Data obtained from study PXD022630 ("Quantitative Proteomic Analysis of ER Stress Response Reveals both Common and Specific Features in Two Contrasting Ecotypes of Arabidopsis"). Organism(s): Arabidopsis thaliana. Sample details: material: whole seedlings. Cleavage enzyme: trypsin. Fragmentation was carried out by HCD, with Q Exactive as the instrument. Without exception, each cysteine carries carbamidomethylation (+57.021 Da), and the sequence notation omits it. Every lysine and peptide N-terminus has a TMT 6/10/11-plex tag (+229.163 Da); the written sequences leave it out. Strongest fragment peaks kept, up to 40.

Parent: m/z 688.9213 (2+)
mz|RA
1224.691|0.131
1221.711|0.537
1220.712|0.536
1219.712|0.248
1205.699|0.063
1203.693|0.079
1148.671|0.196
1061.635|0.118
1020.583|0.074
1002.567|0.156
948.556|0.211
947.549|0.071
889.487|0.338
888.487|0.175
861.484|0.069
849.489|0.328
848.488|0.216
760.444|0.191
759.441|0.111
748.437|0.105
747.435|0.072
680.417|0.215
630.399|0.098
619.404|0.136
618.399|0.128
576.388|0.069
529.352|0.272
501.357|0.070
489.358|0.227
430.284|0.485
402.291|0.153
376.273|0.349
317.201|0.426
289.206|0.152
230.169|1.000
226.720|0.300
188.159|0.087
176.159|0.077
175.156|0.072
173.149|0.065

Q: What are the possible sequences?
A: SLVTEELK
Confidence: confident, 99%

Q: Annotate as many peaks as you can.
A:
ion	m/z
whole tag	230.169
a_1+	289.206
b_1+	317.201
y_1+	376.273
a_2+	402.291
b_2+	430.284
y_2+	489.358
a_3+	501.357
b_3+	529.352
y_3+	618.399
b_4+	630.399
y_4+	747.435
b_5+	759.441
y_5+	848.488
b_6+	888.487
y_6+	947.549

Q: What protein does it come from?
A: Chaperone protein ClpC1, chloroplastic (CLPC1, Q9FI56), residues 790 to 797; the same sequence is also encoded elsewhere (other genes: 5).

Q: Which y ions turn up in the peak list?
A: y1, y2, y3, y4, y5 and y6.

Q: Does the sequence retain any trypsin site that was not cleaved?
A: No missed sites.

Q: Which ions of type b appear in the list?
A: b1, b2, b3, b4, b5 and b6.